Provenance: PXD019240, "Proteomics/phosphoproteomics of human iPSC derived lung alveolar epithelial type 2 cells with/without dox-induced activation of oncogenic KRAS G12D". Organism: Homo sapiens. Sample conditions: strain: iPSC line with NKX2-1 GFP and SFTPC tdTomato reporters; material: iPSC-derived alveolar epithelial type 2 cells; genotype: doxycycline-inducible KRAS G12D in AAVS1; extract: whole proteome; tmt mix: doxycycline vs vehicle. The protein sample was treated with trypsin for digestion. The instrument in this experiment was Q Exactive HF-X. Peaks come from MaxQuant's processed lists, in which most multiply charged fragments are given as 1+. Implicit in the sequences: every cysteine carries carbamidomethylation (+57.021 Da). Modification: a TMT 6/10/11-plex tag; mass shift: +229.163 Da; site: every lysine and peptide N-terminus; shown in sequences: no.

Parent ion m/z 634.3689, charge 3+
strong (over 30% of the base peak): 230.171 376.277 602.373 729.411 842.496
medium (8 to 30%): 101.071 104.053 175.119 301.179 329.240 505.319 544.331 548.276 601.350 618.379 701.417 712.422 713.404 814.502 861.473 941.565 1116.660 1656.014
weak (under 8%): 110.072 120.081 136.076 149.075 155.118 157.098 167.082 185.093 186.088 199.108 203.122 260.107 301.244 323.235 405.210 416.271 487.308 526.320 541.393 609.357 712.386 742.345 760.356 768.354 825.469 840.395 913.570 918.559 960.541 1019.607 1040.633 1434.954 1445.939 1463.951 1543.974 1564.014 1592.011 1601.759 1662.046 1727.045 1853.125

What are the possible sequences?
VSQGQLVVMQPEK
Chance of being right: 99%

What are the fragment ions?
376.277 (y1), 505.319 (y2), 602.373 (y3), 861.473 (y5), 960.541 (y6), 329.240 (b1), 416.271 (b2), 544.331 (b3), 601.350 (b4), 729.411 (b5), 842.496 (b6), 941.565 (b7), 1040.633 (b8), 487.308 (y2-H2O), 712.422 (y4-H2O), 713.404 (y4-NH3), 526.320 (b3-H2O), 712.386 (b5-NH3), 825.469 (b6-NH3), 301.244 (a1), 701.417 (a5), 814.502 (a6), 913.570 (a7), 186.088 (internal-QG), 260.107 (internal-MQ), 101.071 (imm Q), 104.053 (imm M), 230.171 (tag ion)

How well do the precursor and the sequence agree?
The calculated m/z comes out at 634.3692, for an error of -0.5 ppm.